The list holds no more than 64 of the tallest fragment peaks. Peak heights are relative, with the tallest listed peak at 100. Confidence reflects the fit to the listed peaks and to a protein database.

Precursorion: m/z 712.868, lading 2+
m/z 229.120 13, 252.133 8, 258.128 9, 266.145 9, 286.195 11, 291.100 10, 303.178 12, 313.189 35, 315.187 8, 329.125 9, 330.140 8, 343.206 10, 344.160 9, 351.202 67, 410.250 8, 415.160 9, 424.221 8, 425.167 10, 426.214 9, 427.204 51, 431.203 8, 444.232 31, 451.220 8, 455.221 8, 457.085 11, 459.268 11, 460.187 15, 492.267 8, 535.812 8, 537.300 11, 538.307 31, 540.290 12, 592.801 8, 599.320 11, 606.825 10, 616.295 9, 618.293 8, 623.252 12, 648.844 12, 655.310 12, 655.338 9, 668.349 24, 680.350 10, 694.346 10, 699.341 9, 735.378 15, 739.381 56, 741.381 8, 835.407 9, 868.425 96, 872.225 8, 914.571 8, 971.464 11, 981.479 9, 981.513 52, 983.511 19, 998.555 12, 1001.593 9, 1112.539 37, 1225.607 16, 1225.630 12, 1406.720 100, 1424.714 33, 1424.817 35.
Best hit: QALMIEAMQYVK - 99%
Calculated mass: 1423.7203 Da
Intensity explained: 39%
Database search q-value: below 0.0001
From protein: Glycosyltransferase (CCNA_01065, A0A0H3C5G2)
Residues: 185-196
Fragment annotation:
313.189  b3
426.214  b4-H2O
427.204  b4-NH3
444.232  b4
460.187  int. EAMQ
537.300  y4
540.290  b5-NH3
648.844  y11 2+
668.349  y5
739.381  y6
868.425  y7
981.513  y8
1112.539  y9
1225.630  y10

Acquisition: Organism of origin: Caulobacter vibrioides NA1000. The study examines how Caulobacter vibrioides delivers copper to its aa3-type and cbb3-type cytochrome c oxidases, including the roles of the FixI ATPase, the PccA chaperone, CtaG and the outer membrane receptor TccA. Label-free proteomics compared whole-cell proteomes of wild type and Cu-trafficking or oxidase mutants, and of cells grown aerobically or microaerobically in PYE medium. Sample conditions: strain: NA1000; material: whole cells. Proteins were proteolysed with trypsin. These spectra were measured on timsTOF Pro.